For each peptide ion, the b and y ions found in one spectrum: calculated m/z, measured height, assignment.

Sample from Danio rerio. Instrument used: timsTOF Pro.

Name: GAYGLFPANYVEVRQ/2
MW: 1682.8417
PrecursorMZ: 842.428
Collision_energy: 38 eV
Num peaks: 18
292.13 50 b(3)
303.18 63 y(2)
349.15 91 b(4)
402.25 54 y(3)
462.23 76 b(5)
531.29 77 y(4)
609.30 77 b(6)
630.36 13 y(5)
706.36 71 b(7)
777.39 79 b(8)
793.42 60 y(6)
891.44 24 b(9)
907.46 49 y(7)
978.50 100 y(8)
1075.55 56 y(9)
1153.57 26 b(11)
1222.62 44 y(10)
1335.71 26 y(11)

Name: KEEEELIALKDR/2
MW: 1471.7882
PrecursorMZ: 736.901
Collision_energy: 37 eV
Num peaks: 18
290.15 35 y(2)
387.19 11 b(3)
418.24 100 y(3)
516.23 22 b(4)
531.32 85 y(4)
602.36 43 y(5)
645.27 53 b(5)
715.45 21 y(6)
758.36 58 b(6)
828.53 11 y(7)
871.44 50 b(7)
942.48 39 b(8)
957.57 11 y(8)
1055.56 29 b(9)
1086.62 43 y(9)
1215.66 58 y(10)
1298.68 10 b(11)
1344.70 10 y(11)

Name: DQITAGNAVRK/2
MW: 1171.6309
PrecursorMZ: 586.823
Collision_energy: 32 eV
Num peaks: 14
244.09 28 b(2)
303.21 9 y(2)
357.18 23 b(3)
402.28 7 y(3)
458.22 11 b(4)
473.32 9 y(4)
529.26 5 b(5)
587.36 1 y(5)
644.38 17 y(6)
715.42 6 y(7)
771.36 4 b(8)
816.47 100 y(8)
929.55 4 y(9)
1026.53 2 b(10)

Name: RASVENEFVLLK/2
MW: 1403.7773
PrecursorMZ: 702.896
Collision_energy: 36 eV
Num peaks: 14
260.20 66 y(2)
373.28 100 y(3)
414.25 39 b(4)
472.35 57 y(4)
543.29 47 b(5)
619.42 23 y(5)
657.33 44 b(6)
748.46 45 y(6)
786.37 60 b(7)
862.50 64 y(7)
933.44 25 b(8)
1032.51 9 b(9)
1145.59 65 b(10)
1258.68 50 b(11)

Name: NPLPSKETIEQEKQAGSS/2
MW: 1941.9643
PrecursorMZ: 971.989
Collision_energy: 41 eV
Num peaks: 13
325.19 64 b(3)
449.20 13 y(5)
577.29 100 y(6)
637.37 27 b(6)
706.34 45 y(7)
766.41 29 b(7)
834.40 12 y(8)
867.46 21 b(8)
963.44 42 y(9)
980.54 37 b(9)
1109.58 52 b(10)
1177.57 48 y(11)
1494.78 24 b(13)

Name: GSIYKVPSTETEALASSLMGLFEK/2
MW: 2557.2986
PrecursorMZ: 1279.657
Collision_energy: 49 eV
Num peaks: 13
258.14 34 b(3)
421.21 32 b(4)
423.22 53 y(3)
549.30 27 b(5)
593.33 30 y(5)
648.37 100 b(6)
724.37 31 y(6)
924.49 35 y(8)
1011.52 12 y(9)
1062.55 16 b(10)
1082.56 34 y(10)
1266.68 12 y(12)
1292.64 14 b(12)

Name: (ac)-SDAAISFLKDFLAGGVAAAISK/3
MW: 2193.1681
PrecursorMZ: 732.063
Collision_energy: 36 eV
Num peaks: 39
234.14 32 y(2)
245.08 28 b(2)
316.11 100 b(3)
330.21 49 y(7)++
347.23 30 y(3)
387.15 43 b(4)
418.27 43 y(4)
422.75 9 y(10)++
479.29 37 y(11)++
488.26 49 b(9)++
489.30 23 y(5)
500.24 31 b(5)
545.77 35 b(10)++
552.82 34 y(12)++
560.34 44 y(6)
587.27 17 b(6)
619.31 32 b(11)++
659.41 52 y(7)
674.39 42 y(14)++
675.85 16 b(12)++
716.43 27 y(8)
734.34 88 b(7)
739.88 32 b(14)++
768.39 30 b(15)++
773.45 41 y(9)
804.46 28 y(16)++
817.92 26 b(16)++
844.49 26 y(10)
847.42 36 b(8)
847.98 32 y(17)++
904.52 67 y(18)++
940.04 39 y(19)++
957.57 23 y(11)
975.51 18 b(9)
975.56 6 y(20)++
1090.54 32 b(10)
1219.67 22 y(13)
1237.61 34 b(11)
1350.69 20 b(12)

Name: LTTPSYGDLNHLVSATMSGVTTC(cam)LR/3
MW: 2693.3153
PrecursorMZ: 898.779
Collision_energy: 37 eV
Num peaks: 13
448.23 82 y(3)
549.28 71 y(4)
600.29 100 b(11)++
650.33 48 y(5)
656.83 55 b(12)++
663.33 64 b(6)
691.84 52 y(13)++
706.36 80 b(13)++
749.40 27 y(6)
806.42 58 y(7)
893.45 71 y(8)
901.44 47 b(17)++
1024.49 68 y(9)

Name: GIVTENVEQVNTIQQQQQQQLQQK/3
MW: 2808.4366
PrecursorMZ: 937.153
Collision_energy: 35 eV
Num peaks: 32
138.09 65 y(2)++
270.18 66 b(3)
275.17 52 y(2)
371.23 49 b(4)
403.23 54 y(3)
500.27 49 b(5)
514.78 30 y(8)++
516.31 100 y(4)
578.81 62 y(9)++
614.31 28 b(6)
642.84 49 y(10)++
644.37 57 y(5)
706.87 61 y(11)++
713.38 39 b(7)
763.41 60 y(12)++
772.43 43 y(6)
813.93 54 y(13)++
842.43 27 b(8)
870.95 44 y(14)++
900.49 11 y(7)
920.49 48 y(15)++
970.48 78 b(9)
984.52 46 y(16)++
1028.55 11 y(8)
1049.04 13 y(17)++
1069.55 48 b(10)
1098.57 17 y(18)++
1156.61 56 y(9)
1270.64 52 y(21)++
1284.67 61 y(10)
1397.73 33 b(13)
1412.72 43 y(11)

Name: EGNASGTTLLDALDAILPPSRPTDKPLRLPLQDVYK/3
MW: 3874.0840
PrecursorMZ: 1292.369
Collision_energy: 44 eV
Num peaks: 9
301.11 57 b(3)
409.24 39 y(3)
459.18 14 b(5)
617.25 21 b(7)
735.45 56 y(12)++
944.47 13 b(10)
1110.63 100 y(19)++
1167.17 37 y(20)++
1259.23 28 y(22)++

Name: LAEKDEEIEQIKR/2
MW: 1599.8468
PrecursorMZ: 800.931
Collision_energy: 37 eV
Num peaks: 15
314.17 47 b(3)
416.30 58 y(3)
442.27 38 b(4)
544.36 38 y(4)
557.29 34 b(5)
673.40 100 y(5)
686.34 43 b(6)
786.48 51 y(6)
815.38 50 b(7)
915.53 42 y(7)
928.46 25 b(8)
1044.57 13 y(8)
1159.60 45 y(9)
1287.69 12 y(10)
1298.65 26 b(11)

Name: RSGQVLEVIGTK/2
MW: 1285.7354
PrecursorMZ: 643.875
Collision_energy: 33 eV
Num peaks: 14
248.16 64 y(2)
305.18 100 y(3)
418.27 96 y(4)
429.22 53 b(4)
517.33 27 y(5)
528.29 75 b(5)
641.37 38 b(6)
646.38 49 y(6)
759.46 16 y(7)
770.42 29 b(7)
869.48 52 b(8)
982.57 60 b(9)
1039.59 27 b(10)
1140.64 34 b(11)